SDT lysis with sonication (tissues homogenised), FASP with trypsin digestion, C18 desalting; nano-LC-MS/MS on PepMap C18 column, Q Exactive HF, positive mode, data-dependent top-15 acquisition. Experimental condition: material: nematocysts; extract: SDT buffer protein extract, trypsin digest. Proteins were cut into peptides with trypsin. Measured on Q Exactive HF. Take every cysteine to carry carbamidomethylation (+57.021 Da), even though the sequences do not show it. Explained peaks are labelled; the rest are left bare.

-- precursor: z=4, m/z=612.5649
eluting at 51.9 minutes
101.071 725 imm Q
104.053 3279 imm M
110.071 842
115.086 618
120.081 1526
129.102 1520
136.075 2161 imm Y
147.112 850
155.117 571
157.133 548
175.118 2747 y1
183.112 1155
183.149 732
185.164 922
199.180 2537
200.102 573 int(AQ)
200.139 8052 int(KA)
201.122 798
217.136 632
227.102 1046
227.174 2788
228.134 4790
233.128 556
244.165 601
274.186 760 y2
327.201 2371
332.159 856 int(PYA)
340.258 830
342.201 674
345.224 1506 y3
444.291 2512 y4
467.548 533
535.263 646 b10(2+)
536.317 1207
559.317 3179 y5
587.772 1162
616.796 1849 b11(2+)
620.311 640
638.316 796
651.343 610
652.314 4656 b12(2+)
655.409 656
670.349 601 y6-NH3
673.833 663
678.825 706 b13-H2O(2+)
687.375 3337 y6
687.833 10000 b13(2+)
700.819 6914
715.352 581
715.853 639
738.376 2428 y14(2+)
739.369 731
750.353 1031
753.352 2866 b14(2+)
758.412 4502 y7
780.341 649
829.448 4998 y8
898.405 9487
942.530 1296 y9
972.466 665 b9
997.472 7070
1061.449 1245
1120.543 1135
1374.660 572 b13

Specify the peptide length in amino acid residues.
Peptide length = 23 residues.

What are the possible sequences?
VKADRDEASPYAAMLAAQDVAVR
Estimated confidence: 99%
Not ruled out: none